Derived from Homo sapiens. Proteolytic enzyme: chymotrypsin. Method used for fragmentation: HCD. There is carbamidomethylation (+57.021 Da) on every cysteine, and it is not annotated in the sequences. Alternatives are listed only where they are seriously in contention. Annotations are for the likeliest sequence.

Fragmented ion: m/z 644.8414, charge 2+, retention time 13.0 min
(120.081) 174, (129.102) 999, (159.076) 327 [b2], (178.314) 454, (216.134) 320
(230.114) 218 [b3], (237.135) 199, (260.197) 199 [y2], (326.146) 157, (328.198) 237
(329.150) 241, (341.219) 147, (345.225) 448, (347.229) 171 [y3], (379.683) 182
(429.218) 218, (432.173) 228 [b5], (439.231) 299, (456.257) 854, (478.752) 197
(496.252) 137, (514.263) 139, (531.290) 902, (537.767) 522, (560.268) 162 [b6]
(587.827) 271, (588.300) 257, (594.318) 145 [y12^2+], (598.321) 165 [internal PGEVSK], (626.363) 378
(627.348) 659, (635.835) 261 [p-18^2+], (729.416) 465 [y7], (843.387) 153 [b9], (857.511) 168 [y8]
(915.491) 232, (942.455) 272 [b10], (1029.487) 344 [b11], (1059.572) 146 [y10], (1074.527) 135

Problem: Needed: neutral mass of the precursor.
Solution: 1287.668 Da, from (m/z − 1.00728) × 2.

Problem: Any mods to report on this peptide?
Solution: No, none to report.

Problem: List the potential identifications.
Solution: TGASDKPGEVSKL
Certainty: firm, 99%
Other possibilities: nothing close

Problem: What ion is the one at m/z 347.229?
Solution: m/z 347.229 is identified as y3, representing the last 3 residues (SKL), charge 1+.

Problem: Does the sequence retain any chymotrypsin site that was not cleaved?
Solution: It has none.

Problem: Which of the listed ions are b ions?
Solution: b2, b3, b5, b6, b9, b10 and b11.